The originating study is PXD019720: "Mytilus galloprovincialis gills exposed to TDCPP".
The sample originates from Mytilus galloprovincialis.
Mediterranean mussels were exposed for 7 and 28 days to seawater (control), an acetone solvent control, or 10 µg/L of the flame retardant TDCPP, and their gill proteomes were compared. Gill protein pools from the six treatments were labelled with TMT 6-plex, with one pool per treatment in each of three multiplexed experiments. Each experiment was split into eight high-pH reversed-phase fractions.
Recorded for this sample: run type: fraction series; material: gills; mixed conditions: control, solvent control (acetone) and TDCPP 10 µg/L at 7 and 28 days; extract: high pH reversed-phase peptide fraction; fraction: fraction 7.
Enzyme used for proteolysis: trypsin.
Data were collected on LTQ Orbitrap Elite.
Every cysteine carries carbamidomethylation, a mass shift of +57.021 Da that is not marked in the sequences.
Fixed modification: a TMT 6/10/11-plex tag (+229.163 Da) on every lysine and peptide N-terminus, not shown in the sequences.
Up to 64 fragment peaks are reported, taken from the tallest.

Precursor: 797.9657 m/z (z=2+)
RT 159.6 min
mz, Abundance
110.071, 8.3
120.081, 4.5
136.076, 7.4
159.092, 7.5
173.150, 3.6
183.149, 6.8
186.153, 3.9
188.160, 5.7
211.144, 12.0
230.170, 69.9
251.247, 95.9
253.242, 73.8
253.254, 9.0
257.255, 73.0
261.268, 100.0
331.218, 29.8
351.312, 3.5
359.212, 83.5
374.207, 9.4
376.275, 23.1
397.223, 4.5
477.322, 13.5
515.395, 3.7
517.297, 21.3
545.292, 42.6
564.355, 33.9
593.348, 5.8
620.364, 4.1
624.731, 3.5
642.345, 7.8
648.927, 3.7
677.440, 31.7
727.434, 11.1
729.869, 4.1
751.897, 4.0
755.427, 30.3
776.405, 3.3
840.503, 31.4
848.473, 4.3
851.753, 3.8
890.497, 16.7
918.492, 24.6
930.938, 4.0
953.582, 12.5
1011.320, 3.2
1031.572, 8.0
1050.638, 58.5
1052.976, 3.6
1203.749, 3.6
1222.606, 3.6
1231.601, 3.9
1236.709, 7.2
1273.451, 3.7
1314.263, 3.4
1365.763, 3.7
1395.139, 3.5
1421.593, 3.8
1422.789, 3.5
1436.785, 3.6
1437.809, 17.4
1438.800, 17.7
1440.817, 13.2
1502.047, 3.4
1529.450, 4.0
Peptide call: EWPLYLSTK [firm, 99%]
PTMs: only the fixed ones | Chemical formula: C71[13C]8H121N13[15N]2O19 | Theoretical neutral mass: 1593.9172 Da | Precursor mass error: -0.2 ppm | Cleavages seen: 8 of 8 | Protein: isocitrate dehydrogenase (NADP(+)) (MGAL_10B082744, A0A8B6C864) | Location: 228-236 | Protein's organism: Mytilus galloprovincialis | Precursor neutral mass: 1593.917 Da | Order not fixed by the main ion series: none
Assignments:
  136.076 Y immonium
  159.092 W immonium
  183.149 int. PL-CO
  211.144 int. PL
  230.170 intact tag
  331.218 a1
  359.212 b1
  374.207 int. PLY
  376.275 y1
  397.223 int. WPL
  477.322 y2
  517.297 a2
  545.292 b2
  564.355 y3
  642.345 b3
  677.440 y4
  727.434 a4
  755.427 b4
  840.503 y5
  890.497 a5
  918.492 b5
  953.582 y6
  1031.572 b6
  1050.638 y7
  1236.709 y8